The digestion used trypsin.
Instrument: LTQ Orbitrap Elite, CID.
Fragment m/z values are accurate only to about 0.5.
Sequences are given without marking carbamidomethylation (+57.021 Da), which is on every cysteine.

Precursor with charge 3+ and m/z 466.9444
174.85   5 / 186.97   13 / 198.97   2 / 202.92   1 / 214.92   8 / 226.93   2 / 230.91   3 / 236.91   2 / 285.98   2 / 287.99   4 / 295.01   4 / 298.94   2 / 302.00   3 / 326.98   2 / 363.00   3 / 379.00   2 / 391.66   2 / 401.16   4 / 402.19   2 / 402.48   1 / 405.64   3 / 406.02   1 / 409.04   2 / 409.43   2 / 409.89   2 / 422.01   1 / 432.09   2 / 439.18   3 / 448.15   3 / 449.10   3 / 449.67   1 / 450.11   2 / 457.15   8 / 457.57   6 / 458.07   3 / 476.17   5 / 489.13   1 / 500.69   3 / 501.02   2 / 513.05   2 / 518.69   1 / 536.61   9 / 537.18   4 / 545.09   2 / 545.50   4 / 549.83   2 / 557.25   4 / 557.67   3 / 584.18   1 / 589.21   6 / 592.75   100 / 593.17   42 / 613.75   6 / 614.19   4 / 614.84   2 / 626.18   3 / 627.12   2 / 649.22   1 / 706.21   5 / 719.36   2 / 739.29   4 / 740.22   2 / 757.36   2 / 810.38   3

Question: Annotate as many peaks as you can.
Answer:
- 363.00: y3
- 476.17: y4
- 589.21: y5
- 295.01: y5++
- 500.69: y9++
- 557.25: y10++
- 592.75: y11++
- 214.92: b2
- 739.29: b7
- 810.38: b8
- 405.64: b8++
- 186.97: a2
- 740.22: b7 isotope

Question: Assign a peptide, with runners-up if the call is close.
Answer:
1. TLALKDPALLTDK (prob. 0.99)

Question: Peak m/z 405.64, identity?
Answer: Ion: b8++. m/z: 405.64. Corresponds to the first 8 residues (TLALKDPA), charge 2+.